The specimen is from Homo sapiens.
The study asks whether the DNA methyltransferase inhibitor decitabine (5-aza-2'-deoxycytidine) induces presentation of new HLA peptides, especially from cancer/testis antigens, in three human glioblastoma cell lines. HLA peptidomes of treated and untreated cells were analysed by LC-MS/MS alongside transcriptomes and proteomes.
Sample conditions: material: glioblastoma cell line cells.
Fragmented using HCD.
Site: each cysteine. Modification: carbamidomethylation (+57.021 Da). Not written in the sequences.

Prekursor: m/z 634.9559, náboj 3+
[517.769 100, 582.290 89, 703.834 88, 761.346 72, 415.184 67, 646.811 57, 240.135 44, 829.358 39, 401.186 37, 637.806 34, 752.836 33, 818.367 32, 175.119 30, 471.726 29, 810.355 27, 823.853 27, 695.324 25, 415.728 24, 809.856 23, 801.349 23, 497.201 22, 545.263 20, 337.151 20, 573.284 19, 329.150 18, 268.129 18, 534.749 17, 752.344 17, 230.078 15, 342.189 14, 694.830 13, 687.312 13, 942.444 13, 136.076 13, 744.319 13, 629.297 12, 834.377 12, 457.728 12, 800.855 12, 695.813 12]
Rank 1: (-17.03)-QGVNDNEEGFFSARGHR
Chance of being right: 99%
Modified residues: cyclisation to pyroglutamate on the N-terminus | Bond coverage: 9 of 16
Marked peaks:
y9^2	517.769
y10^2	582.290
y12^2	703.834
y13^2	761.346
y11^2	646.811
a3	240.135
y11-H2O^2	637.806
y13-NH3^2	752.836
y14^2	818.367
y1	175.119
y14-NH3^2 isotope	810.355
y12-NH3^2	695.324
y7^2	415.728
y14-NH3^2	809.856
b5	497.201
y10-H2O^2	573.284
b3	268.129
y13-H2O^2	752.344
internal ND	230.078
y6^2	342.189
y12-H2O^2	694.830